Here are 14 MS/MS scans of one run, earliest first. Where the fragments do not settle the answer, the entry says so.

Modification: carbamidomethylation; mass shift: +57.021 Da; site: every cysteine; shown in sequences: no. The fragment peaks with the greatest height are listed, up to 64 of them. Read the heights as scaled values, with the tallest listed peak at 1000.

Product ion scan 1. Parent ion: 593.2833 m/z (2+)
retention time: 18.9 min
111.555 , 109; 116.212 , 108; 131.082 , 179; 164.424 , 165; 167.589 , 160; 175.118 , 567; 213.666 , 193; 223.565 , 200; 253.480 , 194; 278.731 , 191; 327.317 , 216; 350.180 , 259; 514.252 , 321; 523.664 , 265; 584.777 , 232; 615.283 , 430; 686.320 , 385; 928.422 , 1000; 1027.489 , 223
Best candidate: SAVGNAAHTSDR [very likely, 90%]
Intensity explained: 58% | Neutral mass: 1184.552 Da
Peaks accounted for: 131.082 [a2] | 175.118 [y1] | 514.252 [y10(2+)] | 615.283 [y5] | 686.320 [y6] | 928.422 [y9] | 1027.489 [y10]

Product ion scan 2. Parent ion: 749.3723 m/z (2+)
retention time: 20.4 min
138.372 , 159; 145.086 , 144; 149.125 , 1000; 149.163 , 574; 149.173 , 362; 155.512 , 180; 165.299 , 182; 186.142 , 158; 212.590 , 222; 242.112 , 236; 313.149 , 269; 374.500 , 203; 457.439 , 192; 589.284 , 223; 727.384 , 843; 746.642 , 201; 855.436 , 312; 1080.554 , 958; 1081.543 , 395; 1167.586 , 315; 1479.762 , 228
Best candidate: SATASPQQPQAQQR [very likely, 90%]
Intensity explained: 40% | Neutral mass: 1496.730 Da
Peaks accounted for: 242.112 [b3-18] | 313.149 [b4-18] | 727.384 [y6] | 855.436 [y7] | 1080.554 [y9] | 1167.586 [y10]

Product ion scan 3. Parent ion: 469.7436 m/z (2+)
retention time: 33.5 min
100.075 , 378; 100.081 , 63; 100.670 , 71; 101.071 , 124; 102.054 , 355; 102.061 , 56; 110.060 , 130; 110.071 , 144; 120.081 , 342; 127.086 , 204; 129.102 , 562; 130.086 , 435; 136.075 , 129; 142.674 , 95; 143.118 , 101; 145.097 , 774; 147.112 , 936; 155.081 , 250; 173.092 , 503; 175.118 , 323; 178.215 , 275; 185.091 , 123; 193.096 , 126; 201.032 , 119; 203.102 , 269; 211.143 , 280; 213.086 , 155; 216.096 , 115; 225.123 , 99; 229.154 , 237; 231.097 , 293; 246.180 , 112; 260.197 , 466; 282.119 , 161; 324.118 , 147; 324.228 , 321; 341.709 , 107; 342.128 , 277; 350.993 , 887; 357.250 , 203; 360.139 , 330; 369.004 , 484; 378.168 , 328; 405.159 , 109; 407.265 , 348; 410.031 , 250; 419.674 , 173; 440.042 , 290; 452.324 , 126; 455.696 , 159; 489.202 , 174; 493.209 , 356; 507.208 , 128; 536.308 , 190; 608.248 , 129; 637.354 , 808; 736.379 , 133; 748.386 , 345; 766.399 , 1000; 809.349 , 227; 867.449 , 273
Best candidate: ATETEFIK [near certain, 99%]
Intensity explained: 51% | Protein: Testis-expressed protein 2 (TEX2, Q8IWB9) | Neutral mass: 937.473 Da
Peaks accounted for: 102.054 [immonium E] | 120.081 [immonium F] | 129.102 [y1-18] | 130.086 [y1-17] | 145.097 [a2] | 147.112 [y1] | 155.081 [b2-18] | 173.092 [b2] | 260.197 [y2] | 342.128 [int ETE-18] | 360.139 [int ETE] | 378.168 [int TEF] | 407.265 [y3] | 507.208 [int ETEF] | 536.308 [y4] | 637.354 [y5] | 748.386 [y6-18] | 766.399 [y6] | 867.449 [y7]

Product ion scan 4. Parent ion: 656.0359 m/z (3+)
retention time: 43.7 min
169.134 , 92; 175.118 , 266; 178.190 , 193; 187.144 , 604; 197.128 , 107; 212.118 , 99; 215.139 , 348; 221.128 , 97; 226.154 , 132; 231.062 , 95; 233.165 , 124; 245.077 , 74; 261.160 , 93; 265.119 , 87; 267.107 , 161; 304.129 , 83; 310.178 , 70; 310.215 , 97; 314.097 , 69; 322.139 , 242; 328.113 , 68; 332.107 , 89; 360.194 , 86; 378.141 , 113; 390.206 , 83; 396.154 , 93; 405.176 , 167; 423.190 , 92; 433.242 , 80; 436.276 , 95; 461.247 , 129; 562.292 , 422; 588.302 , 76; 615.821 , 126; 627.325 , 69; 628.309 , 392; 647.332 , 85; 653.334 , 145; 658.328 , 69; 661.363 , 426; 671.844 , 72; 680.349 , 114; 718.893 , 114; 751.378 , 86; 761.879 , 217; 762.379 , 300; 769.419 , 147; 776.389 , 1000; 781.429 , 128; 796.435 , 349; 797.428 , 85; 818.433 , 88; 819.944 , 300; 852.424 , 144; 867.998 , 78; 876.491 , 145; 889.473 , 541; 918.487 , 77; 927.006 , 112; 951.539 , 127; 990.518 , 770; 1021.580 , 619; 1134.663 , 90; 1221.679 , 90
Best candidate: LTLTTSQSLPKPSSHGLAK [near certain, 99%]
Intensity explained: 28% | Protein: Hyccin (HYCC1, Q9BYI3) | Neutral mass: 1965.086 Da
Peaks accounted for: 187.144 [a2] | 197.128 [b2-18] | 215.139 [b2] | 310.215 [b3-18] | 390.206 [y8-17(2+)] | 718.893 [y14(2+)] | 769.419 [y15(2+)] | 796.435 [y8] | 818.433 [b16(2+)] | 819.944 [y16(2+)] | 876.491 [y17(2+)] | 918.487 [y18-17(2+)] | 927.006 [y18(2+)] | 1021.580 [y10] | 1134.663 [y11] | 1221.679 [y12]

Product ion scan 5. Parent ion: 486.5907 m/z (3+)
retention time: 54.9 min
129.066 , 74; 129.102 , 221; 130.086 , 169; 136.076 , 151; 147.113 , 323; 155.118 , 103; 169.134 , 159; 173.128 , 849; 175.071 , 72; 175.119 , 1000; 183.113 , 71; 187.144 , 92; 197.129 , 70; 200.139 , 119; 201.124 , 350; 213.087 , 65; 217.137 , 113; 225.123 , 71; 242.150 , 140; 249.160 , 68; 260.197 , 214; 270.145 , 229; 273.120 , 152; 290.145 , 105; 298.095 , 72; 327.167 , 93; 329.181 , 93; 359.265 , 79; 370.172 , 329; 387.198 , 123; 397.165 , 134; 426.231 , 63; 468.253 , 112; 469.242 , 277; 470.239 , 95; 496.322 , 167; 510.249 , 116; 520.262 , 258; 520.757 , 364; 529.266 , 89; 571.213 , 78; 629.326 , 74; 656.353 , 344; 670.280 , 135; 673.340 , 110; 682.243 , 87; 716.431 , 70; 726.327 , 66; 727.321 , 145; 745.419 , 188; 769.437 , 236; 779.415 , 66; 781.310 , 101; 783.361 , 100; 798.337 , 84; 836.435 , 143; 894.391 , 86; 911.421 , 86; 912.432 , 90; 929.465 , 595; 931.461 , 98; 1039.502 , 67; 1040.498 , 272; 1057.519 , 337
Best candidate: LSSIQCICHVIK [near certain, 99%]
Intensity explained: 52% | Protein: Endoplasmic reticulum transmembrane helix translocase (ATP13A1, Q9HD20) | Neutral mass: 1456.750 Da
Peaks accounted for: 129.102 [y1-18] | 130.086 [y1-17] | 147.113 [y1] | 173.128 [a2] | 175.071 [int SS] | 183.113 [b2-18] | 201.124 [b2] | 242.150 [int IQ] | 260.197 [y2] | 270.145 [b3-18] | 298.095 [int CH] | 329.181 [int SIQ] | 359.265 [y3] | 397.165 [int CHV] | 496.322 [y4] | 510.249 [int ICHV] | 520.757 [y8-17(2+)] | 529.266 [y8(2+)] | 571.213 [int CICH] | 629.326 [y10(2+)] | 656.353 [y5] | 769.437 [y6] | 912.432 [y7-17] | 929.465 [y7] | 1040.498 [y8-17] | 1057.519 [y8]

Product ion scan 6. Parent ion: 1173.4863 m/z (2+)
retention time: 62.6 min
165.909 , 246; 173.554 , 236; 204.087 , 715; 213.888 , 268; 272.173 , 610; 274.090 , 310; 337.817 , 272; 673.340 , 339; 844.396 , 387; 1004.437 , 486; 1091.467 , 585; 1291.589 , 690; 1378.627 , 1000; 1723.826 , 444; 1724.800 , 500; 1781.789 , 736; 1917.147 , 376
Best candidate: TGSCCGPTFSSLSCGGGCLQPR [very likely, 90%]
Intensity explained: 50% | Neutral mass: 2344.958 Da
Peaks accounted for: 272.173 [y2] | 673.340 [y5] | 844.396 [y8] | 1004.437 [y9] | 1091.467 [y10] | 1291.589 [y12] | 1378.627 [y13]

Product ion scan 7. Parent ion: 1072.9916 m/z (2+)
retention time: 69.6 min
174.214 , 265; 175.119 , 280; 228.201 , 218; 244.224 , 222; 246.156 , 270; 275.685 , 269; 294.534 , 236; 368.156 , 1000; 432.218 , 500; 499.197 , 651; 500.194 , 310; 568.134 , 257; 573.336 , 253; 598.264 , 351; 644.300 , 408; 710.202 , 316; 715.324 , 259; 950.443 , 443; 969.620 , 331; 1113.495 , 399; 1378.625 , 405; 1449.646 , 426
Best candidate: [-17.0265]-QQQMVVAHQYSFAPDGEAR [very likely, 90%]
Intensity explained: 43% | Protein: Tensin-3 (TNS3, Q68CZ2) | Neutral mass: 2143.969 Da
Peaks accounted for: 175.119 [y1] | 246.156 [y2] | 368.156 [b3] | 432.218 [y4] | 499.197 [b4] | 598.264 [b5] | 644.300 [y6]

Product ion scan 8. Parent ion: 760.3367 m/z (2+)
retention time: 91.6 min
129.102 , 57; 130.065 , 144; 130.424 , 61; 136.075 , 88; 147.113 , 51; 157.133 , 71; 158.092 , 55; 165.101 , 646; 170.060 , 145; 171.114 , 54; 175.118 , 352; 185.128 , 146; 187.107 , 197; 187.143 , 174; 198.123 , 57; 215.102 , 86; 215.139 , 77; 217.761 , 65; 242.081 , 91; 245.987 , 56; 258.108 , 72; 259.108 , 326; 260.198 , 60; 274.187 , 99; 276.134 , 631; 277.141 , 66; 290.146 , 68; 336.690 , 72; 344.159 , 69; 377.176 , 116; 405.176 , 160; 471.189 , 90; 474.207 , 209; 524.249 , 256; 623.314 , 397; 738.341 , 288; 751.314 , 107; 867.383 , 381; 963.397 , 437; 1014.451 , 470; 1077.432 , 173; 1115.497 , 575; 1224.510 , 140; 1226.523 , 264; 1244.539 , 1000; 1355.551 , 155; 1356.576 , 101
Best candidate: FQETFEDVFSDR [near certain, 99%]
Intensity explained: 60% | Protein: Tartrate-resistant acid phosphatase type 5 (ACP5, P13686) | Neutral mass: 1518.659 Da
Peaks accounted for: 158.092 [y1-17] | 175.118 [y1] | 187.107 [int DV-28] | 215.102 [int DV] | 258.108 [int QE] | 259.108 [b2-17] | 276.134 [b2] | 290.146 [y2] | 377.176 [y3] | 405.176 [b3] | 524.249 [y4] | 623.314 [y5] | 738.341 [y6] | 867.383 [y7] | 1014.451 [y8] | 1115.497 [y9] | 1226.523 [y10-18] | 1244.539 [y10]

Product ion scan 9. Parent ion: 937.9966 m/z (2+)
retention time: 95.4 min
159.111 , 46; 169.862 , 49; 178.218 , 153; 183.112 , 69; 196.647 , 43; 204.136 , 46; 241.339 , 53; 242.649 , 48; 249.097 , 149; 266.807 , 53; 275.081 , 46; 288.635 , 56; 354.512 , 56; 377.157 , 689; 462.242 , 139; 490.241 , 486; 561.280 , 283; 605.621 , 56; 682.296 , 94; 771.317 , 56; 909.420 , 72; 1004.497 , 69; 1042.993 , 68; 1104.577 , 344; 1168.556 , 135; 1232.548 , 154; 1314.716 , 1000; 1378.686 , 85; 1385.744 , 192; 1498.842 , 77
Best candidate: [-17.0265]-QHQLAPLPAQAVFASGTR [very likely, 90%]
Intensity explained: 69% | Protein: Piezo-type mechanosensitive ion channel component 1 (PIEZO1, Q92508) | Neutral mass: 1873.979 Da
Peaks accounted for: 249.097 [b2] | 377.157 [b3] | 462.242 [a4] | 490.241 [b4] | 561.280 [b5] | 1104.577 [y11] | 1314.716 [y13] | 1385.744 [y14] | 1498.842 [y15]

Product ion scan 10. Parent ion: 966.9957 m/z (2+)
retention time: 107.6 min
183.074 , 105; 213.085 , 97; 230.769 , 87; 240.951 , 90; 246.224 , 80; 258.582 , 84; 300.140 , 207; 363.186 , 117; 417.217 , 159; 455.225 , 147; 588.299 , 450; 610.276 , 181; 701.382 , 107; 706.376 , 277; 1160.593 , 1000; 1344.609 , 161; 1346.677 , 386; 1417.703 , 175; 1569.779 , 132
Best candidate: MSVVVAWPGATQPEAYVK [very likely, 90%]
Intensity explained: 58% | Protein: Polyamine-transporting ATPase 13A2 (ATP13A2, Q9NQ11) | Neutral mass: 1931.977 Da
Peaks accounted for: 300.140 [b3-18] | 417.217 [b4] | 455.225 [int PGATQ] | 706.376 [y6] | 1160.593 [y11] | 1346.677 [y12] | 1417.703 [y13]

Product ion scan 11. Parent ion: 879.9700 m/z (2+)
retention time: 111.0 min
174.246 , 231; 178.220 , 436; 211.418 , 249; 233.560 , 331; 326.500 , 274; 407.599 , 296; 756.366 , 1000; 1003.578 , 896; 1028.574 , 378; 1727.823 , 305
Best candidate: [-17.0265]-QYRPLDPLVPMPPPR [toss-up, 60%]
Neutral mass: 1757.925 Da
Peaks accounted for: 756.366 [b6] | 1003.578 [y9]

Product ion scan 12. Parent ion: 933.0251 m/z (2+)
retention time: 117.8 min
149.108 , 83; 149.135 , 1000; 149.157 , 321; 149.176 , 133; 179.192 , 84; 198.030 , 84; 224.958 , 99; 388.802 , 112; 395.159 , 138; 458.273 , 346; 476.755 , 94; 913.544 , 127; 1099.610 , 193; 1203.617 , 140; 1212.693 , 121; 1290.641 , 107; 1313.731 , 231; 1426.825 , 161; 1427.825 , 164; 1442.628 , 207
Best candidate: GGPNIITLADIVKDPVSR [very likely, 90%]
Intensity explained: 34% | Neutral mass: 1864.036 Da
Peaks accounted for: 458.273 [y4] | 913.544 [y8] | 1099.610 [y10] | 1212.693 [y11] | 1313.731 [y12] | 1426.825 [y13] | 1427.825 [y13 M+1]

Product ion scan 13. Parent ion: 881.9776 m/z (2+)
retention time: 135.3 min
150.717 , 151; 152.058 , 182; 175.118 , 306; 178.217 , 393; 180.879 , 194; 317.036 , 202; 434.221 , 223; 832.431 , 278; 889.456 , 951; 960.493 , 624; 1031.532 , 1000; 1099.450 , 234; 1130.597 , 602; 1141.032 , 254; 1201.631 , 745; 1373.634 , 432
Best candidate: VVSLYAVAAGLAVDCVR [near certain, 99%]
Intensity explained: 70% | Protein: Bcl-2-related ovarian killer protein (BOK, Q9UMX3) | Neutral mass: 1761.941 Da
Peaks accounted for: 175.118 [y1] | 434.221 [y3] | 832.431 [y7] | 889.456 [y8] | 960.493 [y9] | 1031.532 [y10] | 1130.597 [y11] | 1201.631 [y12]

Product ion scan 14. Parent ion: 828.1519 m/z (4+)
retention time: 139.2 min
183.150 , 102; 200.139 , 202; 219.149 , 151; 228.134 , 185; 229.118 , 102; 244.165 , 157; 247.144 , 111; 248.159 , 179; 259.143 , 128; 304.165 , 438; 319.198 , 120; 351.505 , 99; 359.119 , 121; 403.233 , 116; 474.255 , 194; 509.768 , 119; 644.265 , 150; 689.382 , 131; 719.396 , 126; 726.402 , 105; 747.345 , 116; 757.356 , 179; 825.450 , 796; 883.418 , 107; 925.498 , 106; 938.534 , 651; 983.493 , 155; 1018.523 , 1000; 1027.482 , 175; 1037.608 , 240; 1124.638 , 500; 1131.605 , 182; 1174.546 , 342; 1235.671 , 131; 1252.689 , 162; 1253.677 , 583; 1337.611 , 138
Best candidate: VFVHGDDLSGFYQEIDENILPSDFGGTLPK [very likely, 90%]
Intensity explained: 32% | Protein: Retinaldehyde-binding protein 1 (RLBP1, P12271) | Neutral mass: 3308.578 Da
Peaks accounted for: 219.149 [a2] | 244.165 [y2] | 247.144 [b2] | 359.119 [int DEN] | 509.768 [y10(2+)] | 719.396 [y7] | 883.418 [b8] | 1018.523 [y10] | 1027.482 [b10] | 1131.605 [y11] | 1174.546 [b11] | 1337.611 [b12]

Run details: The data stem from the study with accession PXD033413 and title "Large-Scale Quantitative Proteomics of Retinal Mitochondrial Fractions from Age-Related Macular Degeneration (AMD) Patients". Organism(s): Homo sapiens. Sample details: material: retinal pigment epithelium, organelle-enriched fraction; clinical group: no AMD (Minnesota Grading System stage 1). The proteins had been digested by trypsin. Recorded on Orbitrap Fusion Lumos.